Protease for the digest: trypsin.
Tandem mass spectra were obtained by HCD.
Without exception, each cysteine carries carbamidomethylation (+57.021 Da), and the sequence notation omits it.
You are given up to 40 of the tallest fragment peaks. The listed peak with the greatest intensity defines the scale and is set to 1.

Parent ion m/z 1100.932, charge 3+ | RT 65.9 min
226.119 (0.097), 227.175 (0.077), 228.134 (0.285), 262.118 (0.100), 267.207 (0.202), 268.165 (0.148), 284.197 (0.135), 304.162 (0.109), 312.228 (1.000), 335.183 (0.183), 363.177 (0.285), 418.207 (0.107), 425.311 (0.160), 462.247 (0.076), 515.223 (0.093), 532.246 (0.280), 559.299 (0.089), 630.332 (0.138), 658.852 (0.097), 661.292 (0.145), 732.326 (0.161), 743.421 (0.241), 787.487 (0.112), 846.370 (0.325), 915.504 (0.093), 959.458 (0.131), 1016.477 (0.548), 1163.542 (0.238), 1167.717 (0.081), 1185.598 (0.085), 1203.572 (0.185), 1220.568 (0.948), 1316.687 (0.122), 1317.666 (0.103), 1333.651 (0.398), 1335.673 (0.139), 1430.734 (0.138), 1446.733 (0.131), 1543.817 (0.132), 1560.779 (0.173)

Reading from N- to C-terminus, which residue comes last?
Arginine (R).

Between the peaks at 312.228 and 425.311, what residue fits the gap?
Spacing 113.083 -> leucine or isoleucine (L/I), residue mass 113.084.

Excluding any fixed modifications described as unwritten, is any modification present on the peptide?
None.

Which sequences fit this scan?
VVIIPAGHPVAITASSNLNLLGFGINAENNER, probability 0.99

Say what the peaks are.
y2 (304.16) | y3 (418.21) | y4 (532.25) | y5 (661.29) | y6 (732.33) | y7 (846.37) | y8 (959.46) | y9 (1016.48) | y10 (1163.54) | y11 (1220.57) | y12 (1333.65) | y13 (1446.73) | y14 (1560.78) | b3 (312.23) | b4 (425.31) | b8 (787.49) | b12 (1167.72) | y4-NH3 (515.22) | y25-NH3^2+ (1317.67) | internal PAG (226.12) | internal II (227.18) | internal NL (228.13) | internal GFG (262.12) | internal PVA (268.17) | internal VAI (284.20) | internal PAGH (363.18) | internal PAGHPV (559.30)

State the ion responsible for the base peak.
That's b3 at m/z 312.228, in other words the first 3 residues (VVI), charge 1+.

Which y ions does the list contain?
y2, y3, y4, y5, y6, y7, y8, y9, y10, y11, y12, y13 and y14.